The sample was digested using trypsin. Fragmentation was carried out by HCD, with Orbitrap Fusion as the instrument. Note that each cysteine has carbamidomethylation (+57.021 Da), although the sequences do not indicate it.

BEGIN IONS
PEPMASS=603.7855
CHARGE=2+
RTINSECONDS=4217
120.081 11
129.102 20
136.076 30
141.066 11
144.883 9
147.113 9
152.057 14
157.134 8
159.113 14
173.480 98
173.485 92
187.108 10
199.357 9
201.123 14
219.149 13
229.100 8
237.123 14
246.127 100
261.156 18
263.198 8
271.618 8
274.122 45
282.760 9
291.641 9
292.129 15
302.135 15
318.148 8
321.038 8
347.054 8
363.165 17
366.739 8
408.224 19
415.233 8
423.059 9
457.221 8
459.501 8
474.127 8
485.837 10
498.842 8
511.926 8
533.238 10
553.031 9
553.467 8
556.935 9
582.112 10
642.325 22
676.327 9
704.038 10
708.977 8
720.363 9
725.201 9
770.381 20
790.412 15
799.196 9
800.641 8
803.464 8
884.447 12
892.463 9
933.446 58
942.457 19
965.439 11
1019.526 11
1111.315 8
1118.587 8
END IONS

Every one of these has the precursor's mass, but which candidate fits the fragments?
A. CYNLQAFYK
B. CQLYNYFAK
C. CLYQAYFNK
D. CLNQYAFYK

Candidate C. b and y ions matched: 1 for A, 2 for B, 7 for C and 3 for D.

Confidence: secure, 99%
Assignments: 147.113: y1; 261.156: y2; 408.224: y3; 642.325: y5; 770.381: y6; 933.446: y7; 274.122: b2; 129.102: y1-H2O; 246.127: a2; 363.165: internal YQA; 120.081: immonium F; 136.076: immonium Y